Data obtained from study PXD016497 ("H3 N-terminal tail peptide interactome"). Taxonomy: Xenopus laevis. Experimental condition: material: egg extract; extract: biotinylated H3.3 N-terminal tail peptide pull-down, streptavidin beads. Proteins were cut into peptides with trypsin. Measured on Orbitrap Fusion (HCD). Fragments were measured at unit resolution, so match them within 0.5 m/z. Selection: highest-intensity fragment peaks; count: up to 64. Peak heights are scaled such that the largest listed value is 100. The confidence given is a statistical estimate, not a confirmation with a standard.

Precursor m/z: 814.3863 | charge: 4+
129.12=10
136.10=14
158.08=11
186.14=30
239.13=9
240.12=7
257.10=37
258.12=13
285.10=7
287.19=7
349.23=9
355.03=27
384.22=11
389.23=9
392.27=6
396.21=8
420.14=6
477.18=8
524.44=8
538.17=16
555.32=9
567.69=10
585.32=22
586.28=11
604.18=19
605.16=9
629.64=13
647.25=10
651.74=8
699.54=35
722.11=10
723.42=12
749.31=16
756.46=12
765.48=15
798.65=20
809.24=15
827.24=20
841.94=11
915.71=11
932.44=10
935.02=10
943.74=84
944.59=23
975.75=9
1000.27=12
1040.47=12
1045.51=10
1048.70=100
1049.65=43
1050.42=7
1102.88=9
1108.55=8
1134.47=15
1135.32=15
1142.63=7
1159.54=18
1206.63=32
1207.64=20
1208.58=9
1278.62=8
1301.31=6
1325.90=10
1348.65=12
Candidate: NAAYGQGGGPDGNPLGGAQSHAAPGNESHPVLEK 99%
Elemental formula: C137H208N44O49; Error: +0.7 ppm; Cleavages seen: 16 of 33; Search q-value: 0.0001; Protein: YTH domain-containing family protein (XELAEV_18043576mg, A0A974H2I5); Taxon: Xenopus laevis; Precursor neutral mass: 3253.516 Da
Matched peaks: 389.23 y3; 585.32 y5; 555.32 y10^2+; 1206.63 y11; 1348.65 y13; 943.74 y19^2+; 629.64 y19^3+; 1048.70 y21^2+; 699.54 y21^3+; 1134.47 y23^2+; 756.46 y23^3+; 827.24 y25^3+; 1325.90 y28^2+; 186.14 b2; 257.10 b3; 420.14 b4; 477.18 b5; 1045.51 b12; 841.94 b19^2+; 396.21 y7-H2O^2+; 158.08 a2; 392.27 a4; 129.12 y1-H2O or b3^2+; 239.13 b3-H2O or b5^2+; 1000.27 y20^2+ or y31^3+; 136.10 imm(Y); 1207.64 y11 iso1